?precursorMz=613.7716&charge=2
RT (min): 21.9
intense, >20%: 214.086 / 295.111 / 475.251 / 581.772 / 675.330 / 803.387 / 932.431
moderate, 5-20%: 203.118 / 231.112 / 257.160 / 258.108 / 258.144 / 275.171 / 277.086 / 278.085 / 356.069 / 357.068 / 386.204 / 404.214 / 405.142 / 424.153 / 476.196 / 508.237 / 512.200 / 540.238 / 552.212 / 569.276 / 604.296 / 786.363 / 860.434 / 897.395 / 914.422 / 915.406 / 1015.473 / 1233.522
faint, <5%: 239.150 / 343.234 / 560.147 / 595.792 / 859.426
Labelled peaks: 275.17 is y2; 404.21 is y3; 475.25 is y4; 604.30 is y5; 675.33 is y6; 803.39 is y7; 932.43 is y8; 540.24 is y9^2+; 295.11 is b2; 424.15 is b3; 552.21 is b4; 257.16 is y2-18; 258.14 is y2-17; 386.20 is y3-18; 786.36 is y7-17; 914.42 is y8-18; 915.41 is y8-17; 1015.47 is y9-64; 508.24 is y9-64^2+; 231.11 is b2-64; 581.77 is precursor-64^2+; 258.11 is int. EQ; 277.09 is int. M(ox)E; 405.14 is int. M(ox)EQ
First choice: FM(ox)EQAEAEQK
ID confidence: 99%
Modified residues: oxidation on M2
Error: +0.1 ppm
Share of listed intensity explained: 68%
Cleavages seen: 8 of 9
Species: Chaetomium thermophilum
Precursor neutral mass: 1225.529 Da

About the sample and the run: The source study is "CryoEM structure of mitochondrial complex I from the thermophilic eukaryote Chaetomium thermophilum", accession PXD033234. The sample originates from Thermochaetoides thermophila. The sample: material: purified mitochondrial complex I. The protease here was trypsin. Mass spectrometer: Orbitrap Fusion Lumos. Fragmentation method: HCD.